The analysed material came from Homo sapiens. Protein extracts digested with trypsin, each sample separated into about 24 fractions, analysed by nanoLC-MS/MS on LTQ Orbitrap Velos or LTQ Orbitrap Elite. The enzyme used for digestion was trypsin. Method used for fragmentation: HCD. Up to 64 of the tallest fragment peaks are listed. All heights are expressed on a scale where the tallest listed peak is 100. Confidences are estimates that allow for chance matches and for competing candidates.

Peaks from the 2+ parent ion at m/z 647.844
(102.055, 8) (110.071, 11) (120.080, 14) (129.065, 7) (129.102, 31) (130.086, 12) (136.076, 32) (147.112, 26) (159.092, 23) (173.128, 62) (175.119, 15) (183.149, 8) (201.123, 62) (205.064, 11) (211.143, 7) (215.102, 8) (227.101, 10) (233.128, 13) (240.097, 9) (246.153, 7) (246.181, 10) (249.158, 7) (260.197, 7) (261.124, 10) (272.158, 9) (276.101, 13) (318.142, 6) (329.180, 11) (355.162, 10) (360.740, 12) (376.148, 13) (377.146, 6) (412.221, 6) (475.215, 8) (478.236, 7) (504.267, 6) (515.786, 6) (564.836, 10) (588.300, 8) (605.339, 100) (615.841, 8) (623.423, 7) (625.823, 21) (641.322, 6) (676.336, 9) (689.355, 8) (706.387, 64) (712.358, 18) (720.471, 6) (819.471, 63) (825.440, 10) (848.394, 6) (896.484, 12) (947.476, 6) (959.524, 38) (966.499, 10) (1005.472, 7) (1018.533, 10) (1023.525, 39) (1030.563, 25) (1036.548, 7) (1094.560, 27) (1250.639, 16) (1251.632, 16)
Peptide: SLAGM[Oxidation]LTPYVAR
Match probability: 99%
Could also be: n/a
Modifications: oxidation on M5
Calculated monoisotopic mass: 1293.6751 Da
Explained intensity: 57%
Backbone bonds with an ion: 8 of 11
Protein: DnaJ homolog subfamily C member 13 (DNAJC13, O75165)
Species: Homo sapiens
Observed mass: 1293.673 Da
Peak identities:
* 129.065 = int AG
* 136.076 = immonium Y
* 173.128 = a2
* 175.119 = y1
* 201.123 = b2
* 205.064 = int GM[Oxidation]
* 246.153 = y2
* 261.124 = int M[Oxidation]L
* 272.158 = b3
* 276.101 = int AGM[Oxidation]
* 329.180 = b4
* 605.339 = y5
* 615.841 = precursor-CH4SO++
* 689.355 = y6-NH3
* 706.387 = y6
* 819.471 = y7
* 959.524 = y9-CH4SO
* 966.499 = y8
* 1023.525 = y9
* 1030.563 = y10-CH4SO
* 1094.560 = y10